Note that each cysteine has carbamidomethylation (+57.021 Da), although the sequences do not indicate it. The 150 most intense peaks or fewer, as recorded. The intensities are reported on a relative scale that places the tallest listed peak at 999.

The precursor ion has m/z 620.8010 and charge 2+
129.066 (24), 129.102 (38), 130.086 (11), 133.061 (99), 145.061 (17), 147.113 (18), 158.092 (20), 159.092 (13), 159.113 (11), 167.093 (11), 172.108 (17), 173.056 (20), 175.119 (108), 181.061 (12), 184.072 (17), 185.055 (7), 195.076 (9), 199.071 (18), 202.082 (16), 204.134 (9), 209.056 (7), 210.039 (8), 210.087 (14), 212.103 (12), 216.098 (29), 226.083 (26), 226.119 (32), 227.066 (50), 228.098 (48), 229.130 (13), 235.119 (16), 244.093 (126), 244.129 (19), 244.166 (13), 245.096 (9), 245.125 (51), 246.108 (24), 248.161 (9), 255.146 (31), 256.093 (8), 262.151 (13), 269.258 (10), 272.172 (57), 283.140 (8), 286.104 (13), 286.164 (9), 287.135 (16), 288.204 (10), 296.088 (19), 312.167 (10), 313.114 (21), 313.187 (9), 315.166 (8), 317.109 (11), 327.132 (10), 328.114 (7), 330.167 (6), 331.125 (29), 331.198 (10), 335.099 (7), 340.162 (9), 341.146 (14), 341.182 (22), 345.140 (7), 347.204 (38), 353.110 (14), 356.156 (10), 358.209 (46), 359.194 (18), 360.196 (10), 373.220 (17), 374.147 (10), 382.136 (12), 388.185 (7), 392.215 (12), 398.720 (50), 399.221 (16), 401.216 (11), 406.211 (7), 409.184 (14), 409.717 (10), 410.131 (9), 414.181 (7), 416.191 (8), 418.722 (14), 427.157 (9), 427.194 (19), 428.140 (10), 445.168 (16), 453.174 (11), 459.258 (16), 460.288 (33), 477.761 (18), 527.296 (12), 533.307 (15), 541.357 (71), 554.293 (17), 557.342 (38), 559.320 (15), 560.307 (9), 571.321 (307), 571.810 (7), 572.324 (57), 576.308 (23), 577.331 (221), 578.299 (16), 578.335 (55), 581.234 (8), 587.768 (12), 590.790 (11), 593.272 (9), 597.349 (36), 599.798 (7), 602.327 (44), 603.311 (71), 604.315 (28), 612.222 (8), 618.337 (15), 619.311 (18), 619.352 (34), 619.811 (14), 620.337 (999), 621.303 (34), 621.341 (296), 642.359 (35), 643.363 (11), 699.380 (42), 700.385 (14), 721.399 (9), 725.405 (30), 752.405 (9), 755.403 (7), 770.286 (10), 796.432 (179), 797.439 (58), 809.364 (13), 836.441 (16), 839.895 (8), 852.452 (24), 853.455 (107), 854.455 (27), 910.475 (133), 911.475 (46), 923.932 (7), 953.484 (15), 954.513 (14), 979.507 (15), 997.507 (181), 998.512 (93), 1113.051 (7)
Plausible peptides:
- DQSGGPGAPTTPR (confidence 99%)
Mods: none; Elemental formula: C50H81N17O20; Calculated monoisotopic mass: 1239.5844 Da; Share of listed intensity explained: 38%; Backbone bonds with an ion: 10 of 12; Protein: Dysferlin (DYSF, O75923); Protein's organism: Homo sapiens; Measured neutral mass: 1239.587 Da
Matched peaks:
mz,ion
129.07,internal GA
145.06,internal SG
158.09,y(1)-NH3
175.12,y(1)
184.07,internal SGG-H2O
202.08,internal SGG
212.10,internal GGP
216.10,a(2)
226.08,b(2)-H2O
226.12,internal PGA
227.07,b(2)-NH3
244.09,b(2)
245.10,b(2) isotope
255.15,y(2)-NH3
272.17,y(2)
283.14,internal GPGA
313.11,b(3)-H2O
331.13,b(3)
373.22,y(3)
398.72,y(8)^2+
399.22,y(8)^2+ isotope
427.16,b(5)-H2O
428.14,b(5)-NH3
445.17,b(5)
554.29,y(5)-NH3
571.32,y(5)
572.32,y(5) isotope
581.23,b(7)-H2O
642.36,y(6)
643.36,y(6) isotope
699.38,y(7)
700.39,y(7) isotope
796.43,y(8)
797.44,y(8) isotope
853.46,y(9)
854.46,y(9) isotope
910.48,y(10)
911.48,y(10) isotope
997.51,y(11)
998.51,y(11) isotope

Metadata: The sample was obtained from Homo sapiens. Recorded for this sample: clinical group: histologically normal; time: adult; material: monocytes; extract: basic reversed-phase peptide fractionation; method: basic reversed-phase fractionation, LTQ Orbitrap Elite; fraction: 07. MS/MS fragmentation: HCD.